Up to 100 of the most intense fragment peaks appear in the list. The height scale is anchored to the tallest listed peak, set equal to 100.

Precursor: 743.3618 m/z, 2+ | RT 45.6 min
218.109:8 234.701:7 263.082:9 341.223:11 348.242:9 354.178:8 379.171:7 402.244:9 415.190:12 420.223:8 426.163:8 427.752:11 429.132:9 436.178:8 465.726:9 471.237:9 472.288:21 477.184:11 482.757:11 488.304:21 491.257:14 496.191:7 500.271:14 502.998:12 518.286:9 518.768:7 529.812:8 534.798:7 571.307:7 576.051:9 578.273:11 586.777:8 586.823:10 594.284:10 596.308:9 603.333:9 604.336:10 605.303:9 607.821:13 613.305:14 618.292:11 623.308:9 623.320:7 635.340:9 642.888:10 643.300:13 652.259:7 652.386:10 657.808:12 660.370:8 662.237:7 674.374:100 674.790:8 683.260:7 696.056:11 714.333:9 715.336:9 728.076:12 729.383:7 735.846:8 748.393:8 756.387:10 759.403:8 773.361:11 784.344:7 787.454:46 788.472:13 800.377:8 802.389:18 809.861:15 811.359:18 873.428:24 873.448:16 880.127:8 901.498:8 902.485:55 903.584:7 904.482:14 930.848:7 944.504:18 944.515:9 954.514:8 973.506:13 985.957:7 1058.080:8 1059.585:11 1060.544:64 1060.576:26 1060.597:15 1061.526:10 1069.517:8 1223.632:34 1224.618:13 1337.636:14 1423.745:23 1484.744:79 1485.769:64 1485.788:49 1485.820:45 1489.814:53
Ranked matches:
#1 FDYSAN(+0.98)IADEVIK (0.99)
Modifications: deamidation on N6
Molecular formula: C67H100N14O24
Share of listed intensity explained: 22%
Neutral mass: 1484.709 Da
Order not shown by the fragments: F1-D2, E10-K13
Fragment matches:
ion	m/z
y6	674.374
y10	1060.544
y8	902.485
y7	787.454
y11	1223.632
y4	488.304
y9	973.506
y5	603.333
b3	426.163

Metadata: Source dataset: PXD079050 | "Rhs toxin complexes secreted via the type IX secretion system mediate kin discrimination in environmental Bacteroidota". Organism(s): Chryseobacterium nematophagum. Recorded for this sample: material: culture supernatant (secreted proteins); genotype: wild type; time: overnight culture; extract: TCA precipitation. Enzyme used for proteolysis: trypsin. Analysis was carried out on timsTOF HT.